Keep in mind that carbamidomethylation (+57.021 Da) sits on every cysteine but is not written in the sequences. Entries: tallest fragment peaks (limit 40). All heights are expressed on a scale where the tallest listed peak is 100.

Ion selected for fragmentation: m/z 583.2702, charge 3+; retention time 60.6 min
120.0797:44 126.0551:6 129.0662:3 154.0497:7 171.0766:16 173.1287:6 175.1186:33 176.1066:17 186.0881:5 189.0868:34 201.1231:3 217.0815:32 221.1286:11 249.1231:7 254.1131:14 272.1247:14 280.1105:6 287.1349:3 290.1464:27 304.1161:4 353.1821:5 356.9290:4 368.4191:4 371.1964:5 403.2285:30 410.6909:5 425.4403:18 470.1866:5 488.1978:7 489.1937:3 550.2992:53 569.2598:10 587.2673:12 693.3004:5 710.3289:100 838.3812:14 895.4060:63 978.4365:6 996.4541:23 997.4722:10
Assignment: SESTTVFTGQCFIDR
Reliability: near certain, 99%
PTMs: only the fixed ones
Elemental formula: C74H114N20O27S
Calculated monoisotopic mass: 1746.7883 Da
Mass error: +0.3 ppm
Explained intensity: 78%
Backbone bonds with an ion: 10 of 14
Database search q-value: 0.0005
Protein: Avidin (AVD, P02701)
Order not fixed by the main ion series: S1-E2, T4-F7
Assignments: imm. F 120.0797 | int(TV-CO) 173.1287 | y1 175.1186 | int(GQ) 186.0881 | a2 189.0868 | int(TV) 201.1231 | b2 217.0815 | int(FT-CO) 221.1286 | int(FT) 249.1231 | int(TGQ) 287.1349 | y2 290.1464 | b3 304.1161 | y3 403.2285 | y6-H2O++ 410.6909 | b5-H2O 488.1978 | y4 550.2992 | b6-H2O 587.2673 | y5-NH3 693.3004 | y5 710.3289 | y6 838.3812 | y7 895.4060 | y8-H2O 978.4365 | y8 996.4541

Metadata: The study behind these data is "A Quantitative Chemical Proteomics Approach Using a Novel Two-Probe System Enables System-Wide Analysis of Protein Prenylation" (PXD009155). The study covers Homo sapiens and Mus musculus. Protease: trypsin. Recorded on Q Exactive.